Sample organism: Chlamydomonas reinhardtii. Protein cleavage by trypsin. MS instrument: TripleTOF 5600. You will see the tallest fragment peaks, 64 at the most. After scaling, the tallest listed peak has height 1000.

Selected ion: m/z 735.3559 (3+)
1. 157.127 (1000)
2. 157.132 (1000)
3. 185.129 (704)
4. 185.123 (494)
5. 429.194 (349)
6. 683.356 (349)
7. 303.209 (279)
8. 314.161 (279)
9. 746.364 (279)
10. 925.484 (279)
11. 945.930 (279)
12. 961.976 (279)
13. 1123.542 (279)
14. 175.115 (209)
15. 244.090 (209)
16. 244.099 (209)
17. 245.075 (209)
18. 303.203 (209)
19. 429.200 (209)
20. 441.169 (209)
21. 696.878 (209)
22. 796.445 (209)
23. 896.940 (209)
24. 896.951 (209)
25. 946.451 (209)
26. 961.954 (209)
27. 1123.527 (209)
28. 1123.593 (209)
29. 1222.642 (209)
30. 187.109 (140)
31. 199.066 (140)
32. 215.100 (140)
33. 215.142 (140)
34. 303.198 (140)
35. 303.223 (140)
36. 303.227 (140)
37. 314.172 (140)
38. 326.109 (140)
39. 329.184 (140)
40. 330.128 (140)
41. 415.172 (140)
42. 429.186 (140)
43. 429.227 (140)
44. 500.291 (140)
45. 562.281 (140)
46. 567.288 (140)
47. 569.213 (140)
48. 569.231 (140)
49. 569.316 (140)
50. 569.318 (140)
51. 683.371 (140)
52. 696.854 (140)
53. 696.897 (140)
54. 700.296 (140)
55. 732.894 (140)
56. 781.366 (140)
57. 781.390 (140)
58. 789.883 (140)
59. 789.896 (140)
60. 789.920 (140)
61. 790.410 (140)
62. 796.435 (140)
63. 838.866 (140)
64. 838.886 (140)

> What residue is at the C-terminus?
Arginine, symbol R.

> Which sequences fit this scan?
1) ALEDVDAGLVT(ph)DEINHEKR | 0.99

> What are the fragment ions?
157.13 is a2; 185.13 is b2; 303.21 is y2; 314.17 is b3; 330.13 is int. DVD; 429.20 is b4; 562.28 is y9-H3PO4++; 569.32 is y4; 683.36 is y5; 696.85 is y12-H3PO4++; 781.37 is y13++; 789.90 is y14-H3PO4++; 796.45 is y6; 838.89 is y14++; 896.94 is y16-H3PO4++; 925.48 is y7; 945.93 is y16++; 1123.54 is y9-H3PO4

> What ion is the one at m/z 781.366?
Ion: y13++. m/z: 781.366. Corresponds to the last 13 residues (AGLVTDEINHEKR), charge 2+.